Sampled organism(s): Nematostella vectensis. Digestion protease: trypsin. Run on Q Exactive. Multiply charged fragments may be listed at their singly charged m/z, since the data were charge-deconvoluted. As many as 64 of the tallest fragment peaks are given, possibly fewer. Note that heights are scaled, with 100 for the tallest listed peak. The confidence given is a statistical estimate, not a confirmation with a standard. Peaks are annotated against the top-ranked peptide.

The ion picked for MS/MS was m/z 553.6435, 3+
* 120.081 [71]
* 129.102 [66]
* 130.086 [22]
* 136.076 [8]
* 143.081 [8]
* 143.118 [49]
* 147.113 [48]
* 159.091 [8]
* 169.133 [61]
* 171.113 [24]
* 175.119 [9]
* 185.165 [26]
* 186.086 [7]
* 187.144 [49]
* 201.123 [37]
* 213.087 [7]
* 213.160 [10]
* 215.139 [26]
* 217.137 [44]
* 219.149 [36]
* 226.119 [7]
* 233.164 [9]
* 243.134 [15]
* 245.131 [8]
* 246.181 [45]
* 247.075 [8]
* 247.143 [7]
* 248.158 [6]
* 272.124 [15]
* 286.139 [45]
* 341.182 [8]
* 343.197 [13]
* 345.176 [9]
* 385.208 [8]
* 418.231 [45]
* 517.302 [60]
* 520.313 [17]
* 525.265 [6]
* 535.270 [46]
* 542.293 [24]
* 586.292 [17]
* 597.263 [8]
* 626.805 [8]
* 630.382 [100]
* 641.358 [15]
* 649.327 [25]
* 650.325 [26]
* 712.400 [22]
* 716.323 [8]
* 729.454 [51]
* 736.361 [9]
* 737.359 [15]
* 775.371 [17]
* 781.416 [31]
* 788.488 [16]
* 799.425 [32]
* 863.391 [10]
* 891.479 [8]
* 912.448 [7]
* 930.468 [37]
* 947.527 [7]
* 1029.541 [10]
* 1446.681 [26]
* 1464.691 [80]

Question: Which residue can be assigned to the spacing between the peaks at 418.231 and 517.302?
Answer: With a residue mass of 99.068, valine (V) matches the gap of 99.071.

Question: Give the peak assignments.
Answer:
- y1 +K, 147.113
- y2 +V, 246.181
- y4 +GD, 418.231
- y5 +V, 517.302
- y6 +L, 630.382
- y7 +V, 729.454
- y9 +SM, 947.527
- b5, 542.293
- b6 +V, 641.358
- b7 +A, 712.400
- b8 +S, 799.425
- b9 +M, 930.468
- b10 +V, 1029.541
- y1-H2O, 129.102
- y1-NH3, 130.086
- y3-H2O, 343.197
- b5-NH3, 525.265
- b8-H2O, 781.416
- b9-H2O, 912.448
- internal VGD, 272.124
- internal LVGD, 385.208

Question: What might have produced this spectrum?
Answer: KVANEVASMVLVGDVK
Match confidence: confident

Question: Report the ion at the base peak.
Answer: That's y6 at m/z 630.382, in other words the last 6 residues (LVGDVK), charge 1+.

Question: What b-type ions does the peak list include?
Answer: b5, b6, b7, b8, b9 and b10.

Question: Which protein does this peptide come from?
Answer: ribose-phosphate diphosphokinase (NEMVEDRAFT_v1g180130, A7RNC7), residues 197 to 212.